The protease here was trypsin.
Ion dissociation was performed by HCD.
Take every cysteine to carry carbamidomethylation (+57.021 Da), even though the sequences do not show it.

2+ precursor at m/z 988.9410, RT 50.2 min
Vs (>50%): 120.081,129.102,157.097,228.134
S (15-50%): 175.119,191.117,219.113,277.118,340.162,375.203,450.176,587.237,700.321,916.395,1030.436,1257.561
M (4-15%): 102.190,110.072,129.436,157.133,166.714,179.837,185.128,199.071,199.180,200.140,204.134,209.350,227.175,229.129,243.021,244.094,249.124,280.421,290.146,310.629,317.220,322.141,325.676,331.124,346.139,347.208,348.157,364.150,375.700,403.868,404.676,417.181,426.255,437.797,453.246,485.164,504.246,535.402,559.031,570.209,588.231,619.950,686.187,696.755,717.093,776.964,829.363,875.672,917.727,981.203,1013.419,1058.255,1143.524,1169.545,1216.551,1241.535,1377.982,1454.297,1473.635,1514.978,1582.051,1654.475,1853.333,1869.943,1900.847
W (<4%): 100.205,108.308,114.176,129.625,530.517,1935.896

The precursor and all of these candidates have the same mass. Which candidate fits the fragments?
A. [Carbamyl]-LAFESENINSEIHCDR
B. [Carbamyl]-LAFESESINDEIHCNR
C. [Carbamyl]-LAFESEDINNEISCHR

Select A ([Carbamyl]-LAFESENINSEIHCDR). Counting the matched b and y ions gives 15 for A, 7 for B and 7 for C.

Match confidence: 99%
Annotated peaks:
mz,ion
110.072,Imm-H
120.081,Imm-F
129.102,a1
157.097,b1
175.119,y1
191.117,int(AF-28)
200.140,a2
219.113,int(AF)
228.134,b2
244.094,int(EN)
249.124,int(FE-28)
277.118,int(FE)
290.146,y2
331.124,int(SEN)
346.139,int(FES-18)
347.208,a3
348.157,int(AFE)
364.150,int(FES)
375.203,b3
450.176,y3
504.246,b4
570.209,y4-17
587.237,y4
700.321,y5
829.363,y6
916.395,y7
1013.419,y8-17
1030.436,y8
1143.524,y9
1257.561,y10
1473.635,y12